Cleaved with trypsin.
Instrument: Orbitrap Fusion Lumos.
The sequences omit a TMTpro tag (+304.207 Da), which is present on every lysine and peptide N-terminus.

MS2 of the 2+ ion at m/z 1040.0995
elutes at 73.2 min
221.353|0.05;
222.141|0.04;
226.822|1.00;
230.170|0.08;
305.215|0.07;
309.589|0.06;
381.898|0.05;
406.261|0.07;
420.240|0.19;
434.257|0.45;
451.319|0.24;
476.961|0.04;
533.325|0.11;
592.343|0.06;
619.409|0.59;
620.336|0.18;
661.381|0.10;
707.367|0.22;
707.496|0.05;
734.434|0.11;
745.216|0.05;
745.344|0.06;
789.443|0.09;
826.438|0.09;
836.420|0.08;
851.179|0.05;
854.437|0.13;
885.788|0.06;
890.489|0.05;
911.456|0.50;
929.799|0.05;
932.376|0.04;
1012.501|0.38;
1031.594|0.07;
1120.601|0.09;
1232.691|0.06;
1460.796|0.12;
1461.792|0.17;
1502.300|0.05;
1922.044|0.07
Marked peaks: y3 619.409, y1 451.319, b1 420.240, b10 iso1 1461.792, b10 1460.796, b2 533.325, y4 734.434, b3 661.381, b4 789.443, parent-NH3^2+ 1031.594, whole tag 305.215, b8 1232.691, b5 890.489
First choice: DLQQTTQLLDPAK
Posterior probability: 99%
PTMs: only the fixed ones; Formula: C79[13C]14H157N19[15N]4O29; Error: -1.2 ppm; Intensity explained: 33%; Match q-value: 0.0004; Precursor neutral mass: 2078.184 Da; Residues the ladder does not order: T6-L8, P11-A12